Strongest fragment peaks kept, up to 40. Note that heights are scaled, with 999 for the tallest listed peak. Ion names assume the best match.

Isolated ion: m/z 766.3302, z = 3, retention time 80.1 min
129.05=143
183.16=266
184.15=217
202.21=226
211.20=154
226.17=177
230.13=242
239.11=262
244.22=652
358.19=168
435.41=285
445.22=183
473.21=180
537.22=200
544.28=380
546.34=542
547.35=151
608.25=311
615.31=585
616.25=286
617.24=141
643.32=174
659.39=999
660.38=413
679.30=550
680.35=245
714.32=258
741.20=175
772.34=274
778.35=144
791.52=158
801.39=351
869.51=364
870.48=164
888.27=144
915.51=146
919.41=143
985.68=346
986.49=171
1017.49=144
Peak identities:
244.22  y2 +PK
358.19  y3 +N
445.22  y4 +S
546.34  y5 +T
659.39  y6 +L
772.34  y7 +I
869.51  y8 +P
435.41  y8 2+
230.13  b2 +ND
129.05  y1-H2O
226.17  y2-H2O
791.52  y14-H3PO4 2+
985.68  y18-H3PO4 2+
714.32  b13-H3PO4 2+
547.35  y5 13C
660.38  y6 13C
870.48  y8 13C
Match: NDDSADERES(ph)DNPILTSNPK
Posterior probability: 75%
Lower-ranked matches: NDDS(ph)ADERESDNPILTSNPK (prob. 25%)
The fragments leave the site open.
Protein: Nucleus-vacuole junction protein 2 (NVJ2, Q06833)
Location: 637-656
Neutral mass: 2295.969 Da

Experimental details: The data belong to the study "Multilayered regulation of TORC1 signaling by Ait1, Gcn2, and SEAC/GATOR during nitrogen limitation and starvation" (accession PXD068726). organism=Saccharomyces cerevisiae. Proteins were subjected to digestion with trypsin. The instrument in this experiment was Orbitrap Fusion Lumos. MS2 resolution: low (0.5 m/z tolerance).